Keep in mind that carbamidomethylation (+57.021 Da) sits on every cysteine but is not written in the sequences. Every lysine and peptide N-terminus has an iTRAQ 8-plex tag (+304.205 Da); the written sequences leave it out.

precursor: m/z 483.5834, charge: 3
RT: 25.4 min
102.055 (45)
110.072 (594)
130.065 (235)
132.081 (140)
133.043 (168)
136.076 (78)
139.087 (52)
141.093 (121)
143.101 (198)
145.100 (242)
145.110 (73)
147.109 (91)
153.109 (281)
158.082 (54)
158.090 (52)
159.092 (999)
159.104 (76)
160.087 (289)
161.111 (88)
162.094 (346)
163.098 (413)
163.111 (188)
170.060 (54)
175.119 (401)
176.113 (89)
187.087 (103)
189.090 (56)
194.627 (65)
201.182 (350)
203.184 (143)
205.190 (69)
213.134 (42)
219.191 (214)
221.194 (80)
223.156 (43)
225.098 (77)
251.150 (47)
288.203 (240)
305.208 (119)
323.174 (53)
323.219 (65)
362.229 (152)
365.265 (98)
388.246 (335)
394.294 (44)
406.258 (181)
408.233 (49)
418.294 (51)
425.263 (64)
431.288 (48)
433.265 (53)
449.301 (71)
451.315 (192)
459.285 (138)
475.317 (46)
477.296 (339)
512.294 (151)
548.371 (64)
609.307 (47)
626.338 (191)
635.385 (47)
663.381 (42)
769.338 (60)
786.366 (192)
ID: TAWCNSHLR, probability 0.99
Modifications: only the fixed ones | Molecular formula: C55[13C]7H97N20[15N]O17S | Monoisotopic mass: 1447.7297 Da | Precursor error: -0.9 ppm | Explained intensity: 42% | Stretches of unproven order: none
Fragment ions: 110.07 immonium H, 133.04 immonium C(cam), 158.09 y1-NH3, 159.09 immonium W, 175.12 y1, 213.13 y3^2, 288.20 y2, 406.26 b1, 408.23 y3-NH3, 425.26 y3, 449.30 a2, 459.29 b2-H2O, 477.30 b2, 512.29 y4, 609.31 y5-NH3, 626.34 y5, 635.39 a3, 663.38 b3, 769.34 y6-NH3, 786.37 y6

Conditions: Source organism: Homo sapiens. Recorded for this sample: material: uterosacral ligament connective tissue. The protease here was trypsin. Run on Q Exactive.